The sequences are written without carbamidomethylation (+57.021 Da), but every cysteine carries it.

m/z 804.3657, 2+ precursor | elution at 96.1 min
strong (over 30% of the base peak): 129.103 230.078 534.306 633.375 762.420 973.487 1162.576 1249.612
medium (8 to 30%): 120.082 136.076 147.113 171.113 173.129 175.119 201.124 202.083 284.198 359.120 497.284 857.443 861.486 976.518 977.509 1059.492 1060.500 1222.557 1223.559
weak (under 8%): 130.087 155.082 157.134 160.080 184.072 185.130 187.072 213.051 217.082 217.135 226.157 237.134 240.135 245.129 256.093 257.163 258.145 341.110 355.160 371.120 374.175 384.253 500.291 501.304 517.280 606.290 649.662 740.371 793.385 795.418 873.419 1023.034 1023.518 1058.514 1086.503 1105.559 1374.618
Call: NDESGEDVEVPYVR
P(correct): 0.99
Modified residues: none
Formula: C67H102N18O28
Calculated mass: 1606.7111 Da
Bonds covered: 10 of 13
From protein: Ubiquitin-like modifier-activating enzyme 1 (UBA1, P22314)
Protein positions: 1041-1054
Organism: Homo sapiens
Measured neutral mass: 1606.717 Da
Labelled peaks: 175.119 (y1); 534.306 (y4); 633.375 (y5); 762.420 (y6); 861.486 (y7); 976.518 (y8); 1105.559 (y9); 1162.576 (y10); 1249.612 (y11); 230.078 (b2); 359.120 (b3); 257.163 (y2-NH3); 517.280 (y4-NH3); 213.051 (b2-NH3); 341.110 (b3-H2O); 202.083 (a2); 187.072 (GE internal); 217.082 (ES internal); 136.076 (immonium Y)

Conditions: The sample material stems from Homo sapiens. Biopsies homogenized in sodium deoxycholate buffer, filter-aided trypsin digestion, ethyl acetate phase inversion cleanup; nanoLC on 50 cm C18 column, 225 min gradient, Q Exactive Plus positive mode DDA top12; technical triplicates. Experimental condition: material: colon mucosa biopsy; clinical group: rheumatoid arthritis, gastrointestinal healthy; method: label-free LC-MS/MS, Q Exactive Plus, positive DDA. Which fragmentation method? HCD.